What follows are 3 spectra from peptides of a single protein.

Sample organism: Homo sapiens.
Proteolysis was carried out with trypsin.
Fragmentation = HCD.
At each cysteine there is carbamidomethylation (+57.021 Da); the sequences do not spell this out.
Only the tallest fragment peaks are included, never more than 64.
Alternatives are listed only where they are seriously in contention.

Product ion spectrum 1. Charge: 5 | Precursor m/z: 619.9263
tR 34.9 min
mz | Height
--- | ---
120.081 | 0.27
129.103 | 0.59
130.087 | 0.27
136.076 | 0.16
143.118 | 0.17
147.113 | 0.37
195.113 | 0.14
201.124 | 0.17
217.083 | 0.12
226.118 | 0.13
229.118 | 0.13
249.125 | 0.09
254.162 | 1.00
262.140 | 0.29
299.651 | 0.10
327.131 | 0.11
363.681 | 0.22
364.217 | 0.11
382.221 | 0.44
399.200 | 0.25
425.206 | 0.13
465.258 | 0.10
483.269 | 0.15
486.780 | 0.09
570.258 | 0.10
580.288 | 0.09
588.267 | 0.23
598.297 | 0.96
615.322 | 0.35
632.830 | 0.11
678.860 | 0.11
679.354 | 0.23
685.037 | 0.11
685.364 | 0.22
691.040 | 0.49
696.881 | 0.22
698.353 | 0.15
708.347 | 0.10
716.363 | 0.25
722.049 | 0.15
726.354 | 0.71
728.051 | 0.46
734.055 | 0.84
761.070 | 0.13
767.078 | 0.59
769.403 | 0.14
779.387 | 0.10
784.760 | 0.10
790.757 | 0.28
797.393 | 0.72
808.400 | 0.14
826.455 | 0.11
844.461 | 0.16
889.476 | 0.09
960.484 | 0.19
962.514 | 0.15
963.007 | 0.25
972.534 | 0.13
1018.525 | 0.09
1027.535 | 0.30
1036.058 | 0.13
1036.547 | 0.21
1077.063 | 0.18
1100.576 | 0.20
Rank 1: RPQTDQAVEFFIRDKYEKKKYYDK, firm
Marked peaks:
- 120.081: immonium F
- 129.103: y(1)-H2O
- 130.087: y(1)-NH3
- 136.076: immonium Y
- 147.113: y(1)
- 201.124: internal-VE-CO
- 217.083: internal-TD
- 226.118: internal-PQ
- 229.118: internal-VE
- 254.162: b(2)
- 262.140: y(2)
- 299.651: b(5)++
- 363.681: b(6)++
- 382.221: b(3)
- 399.200: b(7)++
- 425.206: y(3)
- 465.258: b(4)-H2O
- 483.269: b(4)
- 486.780: y(7)++
- 570.258: y(4)-H2O
- 580.288: b(5)-H2O
- 588.267: y(4)
- 598.297: b(5)
- 632.830: y(9)++
- 691.040: y(15)+++
- 696.881: y(10)++
- 698.353: y(5)-H2O
- 708.347: b(6)-H2O
- 716.363: y(5)
- 726.354: b(6)
- 734.055: y(16)+++
- 767.078: y(17)+++
- 779.387: b(7)-H2O
- 790.757: y(18)+++
- 797.393: b(7)
- 826.455: y(6)-H2O
- 844.461: y(6)
- 962.514: y(14)++
- 963.007: y(14)++ isotope
- 1027.535: y(15)-NH3++
- 1036.058: y(15)++
- 1100.576: y(16)++

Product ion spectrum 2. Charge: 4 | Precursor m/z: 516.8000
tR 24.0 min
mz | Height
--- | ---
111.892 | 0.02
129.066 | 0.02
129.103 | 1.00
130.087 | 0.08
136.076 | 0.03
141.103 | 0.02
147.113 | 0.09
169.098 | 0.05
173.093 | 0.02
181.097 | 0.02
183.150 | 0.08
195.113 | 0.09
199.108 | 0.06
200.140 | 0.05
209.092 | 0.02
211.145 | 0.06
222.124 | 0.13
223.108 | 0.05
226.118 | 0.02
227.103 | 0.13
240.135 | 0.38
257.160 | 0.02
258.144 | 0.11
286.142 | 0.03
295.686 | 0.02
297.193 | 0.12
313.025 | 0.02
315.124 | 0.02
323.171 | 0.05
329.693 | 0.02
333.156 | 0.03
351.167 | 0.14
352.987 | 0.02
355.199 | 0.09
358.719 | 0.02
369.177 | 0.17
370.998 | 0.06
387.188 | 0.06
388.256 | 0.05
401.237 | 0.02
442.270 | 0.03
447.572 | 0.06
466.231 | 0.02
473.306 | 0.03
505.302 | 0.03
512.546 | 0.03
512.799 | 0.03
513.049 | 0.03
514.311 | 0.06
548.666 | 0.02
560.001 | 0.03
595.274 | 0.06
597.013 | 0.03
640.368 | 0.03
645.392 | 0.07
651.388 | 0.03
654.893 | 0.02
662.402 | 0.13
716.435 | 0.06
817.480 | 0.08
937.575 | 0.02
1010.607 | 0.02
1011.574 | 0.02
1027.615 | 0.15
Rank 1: EKEPEKPAKPLTAEKLQK, firm
Marked peaks:
- 129.103: y(1)-H2O
- 130.087: y(1)-NH3
- 147.113: y(1)
- 240.135: b(2)-H2O
- 257.160: y(2)-H2O
- 258.144: b(2)
- 297.193: internal-KPA
- 355.199: internal-KEP
- 358.719: y(6)++
- 369.177: b(3)-H2O
- 387.188: b(3)
- 388.256: y(3)
- 442.270: internal-AEKL
- 466.231: b(4)-H2O
- 505.302: y(9)-H2O++
- 512.546: prec-NH3++++
- 512.799: prec-NH3++++ isotope
- 513.049: prec-NH3++++ 2nd isotope
- 514.311: y(9)++
- 560.001: y(15)+++
- 595.274: b(5)-H2O
- 640.368: internal-PLTAEK
- 645.392: y(5)
- 651.388: internal-PEKPAK
- 662.402: y(12)++
- 716.435: y(6)
- 817.480: y(7)
- 1027.615: y(9)

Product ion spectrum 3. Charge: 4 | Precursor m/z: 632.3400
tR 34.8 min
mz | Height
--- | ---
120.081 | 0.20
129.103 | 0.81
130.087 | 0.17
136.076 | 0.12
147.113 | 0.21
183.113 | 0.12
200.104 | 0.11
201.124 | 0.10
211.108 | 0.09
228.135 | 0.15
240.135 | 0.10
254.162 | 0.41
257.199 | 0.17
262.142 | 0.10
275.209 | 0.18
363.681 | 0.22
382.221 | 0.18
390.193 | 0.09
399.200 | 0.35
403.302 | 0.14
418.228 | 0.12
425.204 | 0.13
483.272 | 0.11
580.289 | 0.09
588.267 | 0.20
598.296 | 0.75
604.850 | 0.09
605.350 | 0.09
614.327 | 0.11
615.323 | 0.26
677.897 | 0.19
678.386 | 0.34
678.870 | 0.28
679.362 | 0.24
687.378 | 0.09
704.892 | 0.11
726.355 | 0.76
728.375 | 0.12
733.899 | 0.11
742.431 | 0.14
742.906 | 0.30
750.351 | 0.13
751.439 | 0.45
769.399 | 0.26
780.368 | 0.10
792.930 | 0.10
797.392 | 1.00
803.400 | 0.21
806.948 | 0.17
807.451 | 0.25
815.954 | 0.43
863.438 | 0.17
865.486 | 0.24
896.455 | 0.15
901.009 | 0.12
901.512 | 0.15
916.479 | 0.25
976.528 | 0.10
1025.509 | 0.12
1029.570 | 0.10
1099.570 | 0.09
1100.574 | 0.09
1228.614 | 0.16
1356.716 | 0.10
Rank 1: RPQTDQAVEFFIRDKYEKKK, good
Marked peaks:
- 120.081: immonium F
- 129.103: y(1)-H2O
- 130.087: y(1)-NH3
- 136.076: immonium Y
- 147.113: y(1)
- 200.104: internal-QA
- 254.162: b(2)
- 257.199: y(2)-H2O
- 275.209: y(2)
- 363.681: b(6)++
- 382.221: b(3)
- 390.193: b(7)-H2O++
- 399.200: b(7)++
- 403.302: y(3)
- 483.272: b(4)
- 580.289: b(5)-H2O
- 598.296: b(5)
- 677.897: y(10)++
- 678.386: y(5)-NH3
- 726.355: b(6)
- 742.431: y(11)-H2O++
- 751.439: y(11)++
- 769.399: a(7)
- 780.368: b(7)-NH3
- 797.392: b(7)
- 806.948: y(12)-H2O++
- 807.451: y(12)-H2O++ isotope
- 815.954: y(12)++
- 865.486: y(13)++
- 896.455: b(8)
- 901.009: y(14)++
- 901.512: y(14)++ isotope
- 916.479: b(15)++
- 1025.509: b(9)

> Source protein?
Stromal membrane-associated protein 1 (SMAP1, Q8IYB5).

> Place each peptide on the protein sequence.
RPQTDQAVEFFIRDKYEKKK (108-127), RPQTDQAVEFFIRDKYEKKKYYDK (108-131), EKEPEKPAKPLTAEKLQK (178-195).

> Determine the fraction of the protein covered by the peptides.
9% (42 of 467 residues).